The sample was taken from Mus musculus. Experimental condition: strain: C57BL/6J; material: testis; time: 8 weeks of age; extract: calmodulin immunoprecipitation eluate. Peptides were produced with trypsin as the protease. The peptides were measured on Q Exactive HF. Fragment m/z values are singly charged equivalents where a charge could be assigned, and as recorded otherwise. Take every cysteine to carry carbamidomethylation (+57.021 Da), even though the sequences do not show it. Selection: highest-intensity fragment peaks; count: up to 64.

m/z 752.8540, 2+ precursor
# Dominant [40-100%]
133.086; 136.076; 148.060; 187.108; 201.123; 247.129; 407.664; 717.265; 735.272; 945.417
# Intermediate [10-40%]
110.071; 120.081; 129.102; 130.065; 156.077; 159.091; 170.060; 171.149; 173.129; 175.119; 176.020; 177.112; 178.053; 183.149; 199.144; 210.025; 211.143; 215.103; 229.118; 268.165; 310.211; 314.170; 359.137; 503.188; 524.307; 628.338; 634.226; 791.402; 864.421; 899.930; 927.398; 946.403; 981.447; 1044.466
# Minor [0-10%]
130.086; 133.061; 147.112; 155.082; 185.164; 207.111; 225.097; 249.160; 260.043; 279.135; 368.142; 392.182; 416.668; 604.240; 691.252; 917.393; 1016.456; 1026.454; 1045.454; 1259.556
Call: HSDYMTPLVVDVE (prob. 99%)
Modified residues: none
Precursor error: +1.3 ppm
Cleavages seen: 9 of 12
From protein: Ciliary microtubule associated protein 1A (Cimap1a, Q920N1)
Location: 242-254
Neutral mass: 1503.693 Da
Stretches of unproven order: H1-S2, D3-Y4, V10-D11
Assignments:
y1	148.060
y2	247.129
b2	225.097
b4	503.188
b5	634.226
b6	735.272
b6(2+)	368.142
b7(2+)	416.668
b8	945.417
b9	1044.466
y2-H2O	229.118
b6-H2O	717.265
b6-H2O(2+)	359.137
b7-H2O(2+)	407.664
b8-H2O	927.398
b9-H2O	1026.454
int. PLV	310.211
int. VVD	314.170
int. PLVVD	524.307
immonium H	110.071
immonium Y	136.076